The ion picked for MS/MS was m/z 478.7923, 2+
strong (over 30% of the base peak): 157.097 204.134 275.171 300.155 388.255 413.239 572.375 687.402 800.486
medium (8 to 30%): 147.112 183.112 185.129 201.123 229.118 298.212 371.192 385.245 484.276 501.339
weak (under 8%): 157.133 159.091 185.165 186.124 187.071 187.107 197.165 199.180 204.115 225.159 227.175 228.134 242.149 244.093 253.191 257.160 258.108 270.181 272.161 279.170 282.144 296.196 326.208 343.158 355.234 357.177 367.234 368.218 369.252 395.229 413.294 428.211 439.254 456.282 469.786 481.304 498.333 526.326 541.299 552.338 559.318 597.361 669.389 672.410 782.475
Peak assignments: 147.112 (y1), 157.097 (b2), 157.133 (AL-CO internal), 185.129 (AL internal), 186.124 (y2-H2O), 187.071 (DA internal), 187.107 (y2-NH3), 199.180 (LL-CO internal), 201.123 (LD-CO internal), 204.134 (y2), 227.175 (LL internal), 229.118 (LD internal), 242.149 (LAG internal), 257.160 (y3-H2O), 270.181 (b3), 275.171 (y3), 298.212 (ALL internal), 300.155 (LDA internal), 355.234 (LLAG internal), 369.252 (ALLA internal), 388.255 (y4), 413.239 (LDAL internal), 469.786 (precursor-H2O^2), 501.339 (y5), 572.375 (y6), 669.389 (y7-H2O), 687.402 (y7), 782.475 (y8-H2O), 800.486 (y8)
Suggested sequence: GVLDALLAGK
ID confidence: very strong, 99%
Modified residues: none | Precursor mass error: -0.2 ppm | Bond coverage: 8 of 9 | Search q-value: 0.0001 | Organism: Rattus norvegicus

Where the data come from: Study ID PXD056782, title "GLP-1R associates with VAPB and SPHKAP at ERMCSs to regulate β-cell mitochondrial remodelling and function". Biological source: Rattus norvegicus. Peptides were generated by digestion with trypsin. Tandem mass spectra were obtained on Q Exactive by means of HCD fragmentation.